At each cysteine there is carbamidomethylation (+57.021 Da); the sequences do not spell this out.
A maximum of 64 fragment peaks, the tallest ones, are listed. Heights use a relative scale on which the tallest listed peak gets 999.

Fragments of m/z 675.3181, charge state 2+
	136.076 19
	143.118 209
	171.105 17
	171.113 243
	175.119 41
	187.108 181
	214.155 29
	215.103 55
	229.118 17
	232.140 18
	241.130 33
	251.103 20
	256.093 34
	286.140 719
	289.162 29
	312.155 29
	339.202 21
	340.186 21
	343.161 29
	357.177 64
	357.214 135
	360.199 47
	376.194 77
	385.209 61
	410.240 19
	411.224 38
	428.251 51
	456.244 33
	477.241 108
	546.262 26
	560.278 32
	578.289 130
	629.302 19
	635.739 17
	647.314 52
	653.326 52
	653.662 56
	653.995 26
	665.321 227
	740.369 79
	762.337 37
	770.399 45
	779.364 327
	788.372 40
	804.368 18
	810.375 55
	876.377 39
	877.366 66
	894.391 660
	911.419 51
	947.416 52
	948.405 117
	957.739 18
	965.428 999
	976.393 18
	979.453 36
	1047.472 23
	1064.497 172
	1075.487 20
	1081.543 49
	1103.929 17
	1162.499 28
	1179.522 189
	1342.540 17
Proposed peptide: GLDVADNSTTSGGR (near certain)
Modifications: none
Molecular formula: C52H88N18O24
Matched intensity: 83%
Source protein: Candidate beta-glycosidase glycoside hydrolase family 5 (Fjoh_1905, A5FIN0)
Position in protein: 490-503
Residues the ladder does not order: G1-L2
Peaks accounted for:
a(2) 143.118
b(2) 171.113
y(1) 175.119
internal DV-CO 187.108
internal DV 215.103
internal LD 229.118
y(2) 232.140
b(3) 286.140
y(3) 289.162
a(4) 357.214
y(4) 376.194
b(4) 385.209
a(5) 428.251
b(5) 456.244
y(5) 477.241
y(6)-H2O 560.278
y(6) 578.289
y(7)-H2O 647.314
y(7) 665.321
y(8)-NH3 762.337
y(8) 779.364
y(9)-H2O 876.377
y(9)-NH3 877.366
y(9) 894.391
y(10)-H2O 947.416
y(10)-NH3 948.405
y(10) 965.428
y(11)-NH3 1047.472
y(11) 1064.497
y(12)-NH3 1162.499
y(12) 1179.522
Likely interfering peptide: GTDYTYTADGQR/2 at m/z 674.29, with y(3) 360.199, y(5) 546.262, y(7) 810.375, y(8) 911.419

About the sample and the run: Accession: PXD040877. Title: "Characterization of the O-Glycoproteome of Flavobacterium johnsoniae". Sample origin: Flavobacterium johnsoniae UW101. Sample details: strain: UW101; extract: SDS-PAGE gel bands, trypsin digest. Digested with trypsin. Recorded on Orbitrap Fusion Lumos.